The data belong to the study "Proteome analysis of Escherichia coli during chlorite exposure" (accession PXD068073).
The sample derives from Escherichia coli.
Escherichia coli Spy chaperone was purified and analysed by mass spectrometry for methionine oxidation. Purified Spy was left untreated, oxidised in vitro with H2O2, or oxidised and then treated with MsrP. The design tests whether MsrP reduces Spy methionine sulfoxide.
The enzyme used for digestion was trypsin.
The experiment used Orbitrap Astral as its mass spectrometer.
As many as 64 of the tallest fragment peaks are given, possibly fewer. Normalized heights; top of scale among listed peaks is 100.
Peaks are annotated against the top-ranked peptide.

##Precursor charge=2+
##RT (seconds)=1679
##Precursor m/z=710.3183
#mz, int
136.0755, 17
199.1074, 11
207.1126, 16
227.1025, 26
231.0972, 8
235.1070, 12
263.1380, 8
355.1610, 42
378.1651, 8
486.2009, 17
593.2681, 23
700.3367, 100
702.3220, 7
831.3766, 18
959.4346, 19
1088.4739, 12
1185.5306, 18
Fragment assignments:
| m/z | ion |
|---|---|
| 136.0755 | imm(Y) |
| 199.1074 | int PE-CO |
| 207.1126 | a2 |
| 227.1025 | int PE |
| 235.1070 | b2 |
| 355.1610 | int PEQ |
| 486.2009 | int PEQM |
| 593.2681 | y10^2 |
| 700.3367 | y6 |
| 831.3766 | y7 |
| 959.4346 | y8 |
| 1088.4739 | y9 |
| 1185.5306 | y10 |
Peptide matches:
1. YAPEQMPGQQDR | 90%
Modifications: none | Formula: C59H90N18O21S | Calculated monoisotopic mass: 1418.6249 Da | Explained intensity: 91% | Cleavages seen: 5 of 11 | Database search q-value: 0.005 | Organism: Escherichia coli | Measured neutral mass: 1418.622 Da | Termini: one end was not made by the enzyme